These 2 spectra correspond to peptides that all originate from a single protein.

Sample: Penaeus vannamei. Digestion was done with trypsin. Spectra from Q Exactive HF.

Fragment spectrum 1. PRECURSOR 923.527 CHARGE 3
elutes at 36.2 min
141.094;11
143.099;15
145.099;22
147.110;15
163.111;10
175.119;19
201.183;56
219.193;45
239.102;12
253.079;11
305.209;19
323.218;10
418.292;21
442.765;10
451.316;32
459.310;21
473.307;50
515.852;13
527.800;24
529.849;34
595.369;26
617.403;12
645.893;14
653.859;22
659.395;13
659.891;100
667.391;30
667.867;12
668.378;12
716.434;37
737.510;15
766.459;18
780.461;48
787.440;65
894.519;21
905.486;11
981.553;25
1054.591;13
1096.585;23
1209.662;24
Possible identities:
  [+304.2054]-K[+304.2054]AHIMEIQLN[+0.9840]GGTVSEK[+304.2054]: very strong
Peak assignments: {"305.21": "tag ion", "451.32": "y1", "473.31": "b3^2", "529.85": "b4^2", "595.37": "b5^2", "659.89": "b6^2", "667.39": "y3", "716.43": "b7^2", "737.51": "b1", "766.46": "y4", "780.46": "b8^2", "894.52": "b10^2", "981.55": "y7", "1096.59": "y8", "1209.66": "y9"}

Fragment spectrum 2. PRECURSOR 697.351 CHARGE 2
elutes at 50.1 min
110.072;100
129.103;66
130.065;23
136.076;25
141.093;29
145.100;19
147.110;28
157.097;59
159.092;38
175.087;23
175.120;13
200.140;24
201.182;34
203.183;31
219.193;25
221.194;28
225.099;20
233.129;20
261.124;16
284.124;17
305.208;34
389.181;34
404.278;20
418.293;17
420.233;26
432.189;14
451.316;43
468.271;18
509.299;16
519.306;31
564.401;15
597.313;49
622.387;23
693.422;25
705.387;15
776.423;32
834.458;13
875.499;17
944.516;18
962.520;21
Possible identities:
  [+304.2054]-VDWAVSHFE: very strong
Peak assignments: {"110.07": "Imm-H", "159.09": "Imm-W", "404.28": "b1", "432.19": "y3", "519.31": "b2", "705.39": "b3", "776.42": "b4", "875.50": "b5", "944.52": "b6-H2O", "962.52": "b6"}

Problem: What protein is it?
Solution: Ribosomal protein L3 (C7M84_022333, A0A3R7PW55).

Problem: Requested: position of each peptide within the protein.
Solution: KAHIMEIQLNGGTVSEK (177-193), VDWAVSHFE (194-202).

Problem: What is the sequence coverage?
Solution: Residue count: 26 covered of 406 total (6%).